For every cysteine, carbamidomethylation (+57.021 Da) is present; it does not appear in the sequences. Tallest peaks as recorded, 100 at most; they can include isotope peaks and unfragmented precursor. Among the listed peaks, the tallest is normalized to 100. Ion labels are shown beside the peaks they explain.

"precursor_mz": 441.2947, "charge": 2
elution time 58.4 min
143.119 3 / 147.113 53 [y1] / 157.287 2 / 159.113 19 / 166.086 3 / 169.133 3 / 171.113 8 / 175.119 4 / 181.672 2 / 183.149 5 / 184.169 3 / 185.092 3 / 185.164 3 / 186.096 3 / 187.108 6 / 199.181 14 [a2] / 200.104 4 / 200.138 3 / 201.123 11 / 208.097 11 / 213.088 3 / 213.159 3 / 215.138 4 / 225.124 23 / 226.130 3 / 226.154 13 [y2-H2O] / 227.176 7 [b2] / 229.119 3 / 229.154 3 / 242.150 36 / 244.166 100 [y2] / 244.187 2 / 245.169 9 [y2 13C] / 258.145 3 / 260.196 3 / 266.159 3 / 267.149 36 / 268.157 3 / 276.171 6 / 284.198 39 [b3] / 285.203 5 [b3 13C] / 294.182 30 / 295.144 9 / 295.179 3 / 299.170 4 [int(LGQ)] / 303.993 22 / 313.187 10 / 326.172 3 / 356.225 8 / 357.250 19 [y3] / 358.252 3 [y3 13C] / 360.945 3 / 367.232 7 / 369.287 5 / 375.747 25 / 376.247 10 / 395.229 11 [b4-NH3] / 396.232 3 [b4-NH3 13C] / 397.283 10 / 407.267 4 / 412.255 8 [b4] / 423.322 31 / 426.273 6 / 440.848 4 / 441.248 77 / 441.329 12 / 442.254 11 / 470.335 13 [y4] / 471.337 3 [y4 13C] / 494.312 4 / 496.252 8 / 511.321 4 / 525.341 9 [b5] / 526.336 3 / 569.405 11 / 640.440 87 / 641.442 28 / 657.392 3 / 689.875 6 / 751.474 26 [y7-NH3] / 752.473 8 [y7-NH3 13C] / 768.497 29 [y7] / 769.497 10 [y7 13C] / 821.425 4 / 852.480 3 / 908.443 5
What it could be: {"LLGQLLPK": "high"}
PTMs: none; Formula: C42H76N10O10; Precursor mass error: +0.3 ppm; Source protein: Suppressor APC domain containing 2 (SAPCD2, G3N2N2); Taxon: Bos taurus; Observed mass: 880.575 Da; Residues whose order the peaks leave open: none

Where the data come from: Origin (species): Bos taurus. Proteins were digested with trypsin. Tandem mass spectra were obtained on Q Exactive by means of HCD fragmentation.